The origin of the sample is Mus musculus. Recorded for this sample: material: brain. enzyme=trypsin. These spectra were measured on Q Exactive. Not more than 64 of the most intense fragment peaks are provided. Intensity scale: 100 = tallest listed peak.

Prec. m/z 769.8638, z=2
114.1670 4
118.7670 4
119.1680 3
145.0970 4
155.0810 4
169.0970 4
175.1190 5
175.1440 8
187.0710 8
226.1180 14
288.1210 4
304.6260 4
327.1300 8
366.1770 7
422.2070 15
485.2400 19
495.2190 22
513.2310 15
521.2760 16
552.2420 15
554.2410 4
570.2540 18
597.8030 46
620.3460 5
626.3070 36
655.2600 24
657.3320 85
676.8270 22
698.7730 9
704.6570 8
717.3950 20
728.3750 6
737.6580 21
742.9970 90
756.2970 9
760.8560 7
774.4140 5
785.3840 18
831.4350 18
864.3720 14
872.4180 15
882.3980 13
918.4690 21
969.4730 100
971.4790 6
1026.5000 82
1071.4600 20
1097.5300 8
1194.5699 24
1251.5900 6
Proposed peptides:
- GETGPAGPSGAP[Oxidation]GP[Oxidation]AGAR - 70%
- none of these - 30%
Measured neutral mass: 1537.713 Da
Fragment annotation:
- 175.1190: y1
- 657.3320: y7
- 728.3750: y8
- 785.3840: y9
- 872.4180: y10
- 969.4730: y11
- 485.2400: y11^2
- 1026.5000: y12
- 1097.5300: y13
- 1194.5699: y14
- 597.8030: y14^2
- 1251.5900: y15
- 626.3070: y15^2
- 676.8270: y16^2
- 187.0710: b2
- 288.1210: b3
- 513.2310: b6
- 570.2540: b7
- 882.3980: b11
- 327.1300: b4-18
- 495.2190: b6-18
- 552.2420: b7-18
- 864.3720: b11-18
- 760.8560: prec-18^2
- 155.0810: internal GP
- 169.0970: internal PA
- 226.1180: internal GPA